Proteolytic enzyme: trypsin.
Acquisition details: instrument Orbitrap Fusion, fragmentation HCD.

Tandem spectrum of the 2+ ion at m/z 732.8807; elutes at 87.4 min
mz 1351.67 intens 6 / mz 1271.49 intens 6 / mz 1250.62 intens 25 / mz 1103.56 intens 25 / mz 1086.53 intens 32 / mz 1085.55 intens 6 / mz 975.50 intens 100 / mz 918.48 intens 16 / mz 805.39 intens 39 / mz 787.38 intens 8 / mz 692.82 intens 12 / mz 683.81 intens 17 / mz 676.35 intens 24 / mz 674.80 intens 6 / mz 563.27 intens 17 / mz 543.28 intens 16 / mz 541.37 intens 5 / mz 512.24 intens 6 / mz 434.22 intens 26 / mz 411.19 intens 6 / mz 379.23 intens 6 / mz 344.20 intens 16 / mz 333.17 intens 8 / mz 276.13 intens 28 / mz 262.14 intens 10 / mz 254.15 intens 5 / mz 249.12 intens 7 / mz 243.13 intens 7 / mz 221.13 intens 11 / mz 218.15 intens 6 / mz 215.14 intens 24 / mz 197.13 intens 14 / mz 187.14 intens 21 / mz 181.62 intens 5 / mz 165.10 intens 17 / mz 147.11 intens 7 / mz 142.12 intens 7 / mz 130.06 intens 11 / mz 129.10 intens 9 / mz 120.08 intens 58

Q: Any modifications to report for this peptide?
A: No, none.

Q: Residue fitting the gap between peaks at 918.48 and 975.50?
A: Measured gap 57.02 versus residue mass 57.02: a match to glycine (G).

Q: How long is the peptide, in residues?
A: 13 residues.

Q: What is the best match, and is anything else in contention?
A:
- LTFQGIELETADK: 99%

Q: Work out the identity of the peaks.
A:
mz,ion
147.11,y(1)
262.14,y(2)
333.17,y(3)
434.22,y(4)
563.27,y(5)
676.35,y(6)
805.39,y(7)
918.48,y(8)
975.50,y(9)
1103.56,y(10)
1250.62,y(11)
1351.67,y(12)
215.14,b(2)
129.10,y(1)-18
787.38,y(7)-18
1085.55,y(10)-18
1086.53,y(10)-17
543.28,y(10)-18^2
197.13,b(2)-18
344.20,b(3)-18
187.14,a(2)
221.13,internal-TF-28
243.13,internal-IE
249.12,internal-TF
276.13,internal-FQ
120.08,Imm-F

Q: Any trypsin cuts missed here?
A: It has none.

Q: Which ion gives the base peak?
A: The peak at m/z 975.50 is assigned to y(9), which represents the last 9 residues (GIELETADK), charge 1+.

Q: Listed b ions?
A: b2.